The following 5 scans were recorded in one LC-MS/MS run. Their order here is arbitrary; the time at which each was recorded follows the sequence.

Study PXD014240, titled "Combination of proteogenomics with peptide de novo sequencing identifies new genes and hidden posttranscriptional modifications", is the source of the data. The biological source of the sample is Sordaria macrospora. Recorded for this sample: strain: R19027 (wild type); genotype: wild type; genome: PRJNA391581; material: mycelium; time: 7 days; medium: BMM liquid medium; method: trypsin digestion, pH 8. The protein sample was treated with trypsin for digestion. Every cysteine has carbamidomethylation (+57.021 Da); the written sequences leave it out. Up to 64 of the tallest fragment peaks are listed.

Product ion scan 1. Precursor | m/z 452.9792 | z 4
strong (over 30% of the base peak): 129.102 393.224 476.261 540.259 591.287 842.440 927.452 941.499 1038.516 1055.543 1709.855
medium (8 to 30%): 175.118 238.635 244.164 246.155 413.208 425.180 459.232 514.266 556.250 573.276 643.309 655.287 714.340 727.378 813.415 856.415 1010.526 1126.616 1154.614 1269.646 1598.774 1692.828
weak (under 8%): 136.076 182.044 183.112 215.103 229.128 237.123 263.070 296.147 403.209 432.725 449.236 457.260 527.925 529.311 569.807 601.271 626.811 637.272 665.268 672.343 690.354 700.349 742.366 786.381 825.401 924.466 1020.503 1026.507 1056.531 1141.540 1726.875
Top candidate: KAEIREDVNVDM(ox)FAR
How sure: very strong
Peaks accounted for:
175.118: y1
183.112: b2-17
215.103: int. DV
229.128: y2-17
246.155: y2
263.070: int. DM(ox)
393.224: y3
413.208: b7-17(2+)
476.261: y4-64
540.259: y4
591.287: y5-64
626.811: b11-17(2+)
637.272: y5-18
655.287: y5
690.354: y6-64
825.401: b7-17
842.440: b7
924.466: b8-17
941.499: b8
1038.516: b9-17
1055.543: b9
1126.616: a10
1154.614: b10
1269.646: b11
tR = 30.6 min

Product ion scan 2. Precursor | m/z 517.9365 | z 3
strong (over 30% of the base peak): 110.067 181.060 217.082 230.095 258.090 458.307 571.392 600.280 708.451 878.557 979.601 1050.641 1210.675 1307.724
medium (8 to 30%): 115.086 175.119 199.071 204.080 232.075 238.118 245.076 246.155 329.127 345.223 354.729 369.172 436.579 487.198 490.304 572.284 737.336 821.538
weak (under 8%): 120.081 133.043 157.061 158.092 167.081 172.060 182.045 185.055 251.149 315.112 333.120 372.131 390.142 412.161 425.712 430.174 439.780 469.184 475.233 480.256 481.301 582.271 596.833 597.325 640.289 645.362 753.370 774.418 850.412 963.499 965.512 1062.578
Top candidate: DEPCATGIHLLVAR
How sure: very strong
Peaks accounted for:
133.043: C(cam) immonium
158.092: y1-17
175.119: y1
204.080: int. CA-28
217.082: a2
230.095: int. PC-28
232.075: int. CA
245.076: b2
246.155: y2
251.149: int. IH
258.090: int. PC
315.112: int. CAT-18
329.127: int. PCA
333.120: int. CAT
345.223: y3
354.729: y6(2+)
390.142: int. CATG
430.174: int. PCAT
436.579: y12(3+)
439.780: y8(2+)
458.307: y4
481.301: y9-18(2+)
487.198: int. PCATG
490.304: y9(2+)
571.392: y5
596.833: y11-18(2+)
597.325: y11-17(2+)
600.280: int. PCATGI
645.362: y12-18(2+)
708.451: y6
821.538: y7
878.557: y8
979.601: y9
1050.641: y10
1210.675: y11
1307.724: y12
tR = 52.2 min

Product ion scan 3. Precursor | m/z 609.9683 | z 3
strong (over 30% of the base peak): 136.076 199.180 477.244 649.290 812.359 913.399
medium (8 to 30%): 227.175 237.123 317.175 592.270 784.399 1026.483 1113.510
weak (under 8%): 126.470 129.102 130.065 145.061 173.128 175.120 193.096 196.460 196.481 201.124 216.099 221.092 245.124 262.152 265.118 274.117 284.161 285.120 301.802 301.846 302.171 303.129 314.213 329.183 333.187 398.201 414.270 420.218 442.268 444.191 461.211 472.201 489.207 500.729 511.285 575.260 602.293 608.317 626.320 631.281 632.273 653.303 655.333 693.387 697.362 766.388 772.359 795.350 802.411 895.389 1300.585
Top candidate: LLSGASWSITYGDGSASR
How sure: very strong
Peaks accounted for:
136.076: Y immonium
145.061: int. SG
173.128: int. LS-28
175.120: y1
193.096: int. YG-28
199.180: a2
201.124: int. LS
216.099: int. SGA
221.092: int. YG
227.175: b2
237.123: int. TY-28
245.124: y2-17
262.152: y2
265.118: int. TY
274.117: int. SW
284.161: int. SIT-18
302.171: int. SIT
303.129: int. SGAS
314.213: b3
329.183: int. LSGA
333.187: y3
414.270: a5
420.218: y4
442.268: b5
477.244: y5
511.285: b6-18
592.270: y6
631.281: y7-18
632.273: y7-17
649.290: y7
697.362: b7-18
784.399: b8-18
802.411: b8
812.359: y8
895.389: y9-18
913.399: y9
1026.483: y10
1113.510: y11
tR = 59.0 min

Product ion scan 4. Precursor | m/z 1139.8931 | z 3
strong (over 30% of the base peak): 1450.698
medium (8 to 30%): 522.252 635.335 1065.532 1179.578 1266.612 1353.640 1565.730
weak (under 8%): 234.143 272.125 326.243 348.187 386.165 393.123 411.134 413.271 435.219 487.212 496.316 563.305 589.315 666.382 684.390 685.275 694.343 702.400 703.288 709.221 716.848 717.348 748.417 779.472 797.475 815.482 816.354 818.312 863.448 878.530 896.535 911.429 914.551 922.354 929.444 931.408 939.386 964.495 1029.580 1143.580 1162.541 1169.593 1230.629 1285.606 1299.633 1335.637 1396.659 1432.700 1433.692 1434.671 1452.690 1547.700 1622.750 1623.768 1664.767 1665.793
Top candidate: LLVSTTSLVDNSCYSIVDPSSNTTDIISSNSK
How sure: very strong
Peaks accounted for:
234.143: y2
272.125: int. PSS
326.243: b3
348.187: y3
386.165: int. PSSN
393.123: int. SCY-18
411.134: int. SCY
413.271: b4
435.219: y4
487.212: int. PSSNT
496.316: b5-18
522.252: y5
635.335: y6
684.390: b7-18
702.400: b7
716.848: y14-18(2+)
717.348: y14-17(2+)
748.417: y7
797.475: b8-18
815.482: b8
863.448: y8
896.535: b9-18
914.551: b9
964.495: y9
1029.580: b10
1065.532: y10
1162.541: y11-17
1179.578: y11
1266.612: y12
1335.637: y13-18
1353.640: y13
1432.700: y14-18
1433.692: y14-17
1450.698: y14
1452.690: y27(2+)
1547.700: y15-18
1565.730: y15
1622.750: b15-18
1623.768: b15-17
1664.767: y16
tR = 82.7 min

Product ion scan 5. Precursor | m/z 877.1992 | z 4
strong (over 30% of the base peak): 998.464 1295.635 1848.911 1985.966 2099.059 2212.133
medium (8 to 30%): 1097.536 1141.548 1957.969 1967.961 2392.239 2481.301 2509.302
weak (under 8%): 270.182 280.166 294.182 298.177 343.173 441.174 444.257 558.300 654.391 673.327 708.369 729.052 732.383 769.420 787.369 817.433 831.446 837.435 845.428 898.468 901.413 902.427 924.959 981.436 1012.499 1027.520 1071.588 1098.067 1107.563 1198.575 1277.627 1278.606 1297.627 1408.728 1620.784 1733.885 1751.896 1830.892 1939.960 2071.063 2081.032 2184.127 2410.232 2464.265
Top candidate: RADVLVDENEPPRELNHILPTVPNNDNPATR
How sure: very strong
Peaks accounted for:
280.166: int. PTV-18
298.177: int. PTV
343.173: b3
441.174: int. PNND
444.257: y4
558.300: y5
654.391: b6
673.327: y6
769.420: b7
787.369: y7
898.468: b8
901.413: y8
981.436: y9-17
998.464: y9
1012.499: b9
1097.536: y10
1141.548: b10
1198.575: y11
1277.627: y12-18
1278.606: y12-17
1295.635: y12
1408.728: y13
1620.784: b14
1733.885: b15
1830.892: b16-17
1967.961: b17-17
2081.032: b18-17
2392.239: b21-17
tR = 54.1 min